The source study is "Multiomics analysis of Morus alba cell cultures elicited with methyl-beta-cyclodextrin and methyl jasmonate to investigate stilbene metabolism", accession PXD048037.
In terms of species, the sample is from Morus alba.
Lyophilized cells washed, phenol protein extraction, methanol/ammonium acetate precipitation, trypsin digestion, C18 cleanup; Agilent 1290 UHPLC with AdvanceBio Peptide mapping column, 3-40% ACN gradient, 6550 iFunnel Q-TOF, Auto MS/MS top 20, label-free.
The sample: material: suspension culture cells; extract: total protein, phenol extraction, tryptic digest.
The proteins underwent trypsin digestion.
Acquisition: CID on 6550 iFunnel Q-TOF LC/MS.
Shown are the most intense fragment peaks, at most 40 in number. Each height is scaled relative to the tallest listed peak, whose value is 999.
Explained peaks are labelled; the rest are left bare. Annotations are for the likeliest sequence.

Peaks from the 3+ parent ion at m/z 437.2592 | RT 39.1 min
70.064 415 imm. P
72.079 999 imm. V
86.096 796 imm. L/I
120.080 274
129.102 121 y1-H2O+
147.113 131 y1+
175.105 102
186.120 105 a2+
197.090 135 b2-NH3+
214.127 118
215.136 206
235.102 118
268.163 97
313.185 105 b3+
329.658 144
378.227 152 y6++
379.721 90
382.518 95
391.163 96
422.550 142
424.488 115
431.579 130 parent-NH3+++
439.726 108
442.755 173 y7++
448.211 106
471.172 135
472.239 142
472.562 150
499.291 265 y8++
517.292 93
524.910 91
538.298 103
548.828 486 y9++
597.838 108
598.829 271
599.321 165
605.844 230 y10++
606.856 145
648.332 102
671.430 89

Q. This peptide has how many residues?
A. 11 amino acid residues.

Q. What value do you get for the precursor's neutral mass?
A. Take the m/z, subtract 1.00728, multiply what remains by 3, and you get 1308.756 Da.

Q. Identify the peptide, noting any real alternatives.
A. VNVLELQRPNK, probability 99%

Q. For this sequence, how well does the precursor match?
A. The error is +3.3 ppm relative to the theoretical m/z of 437.2577.

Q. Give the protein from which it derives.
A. Putative LRR receptor-like serine/threonine-protein kinase (L484_023079, W9RUF7, Morus notabilis), residues 78 to 88.

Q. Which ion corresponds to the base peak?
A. It is imm. V at m/z 72.079: the immonium ion of valine.

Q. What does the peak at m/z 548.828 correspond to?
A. m/z 548.828, ion y9++, the last 9 residues (VLELQRPNK), charge 2+.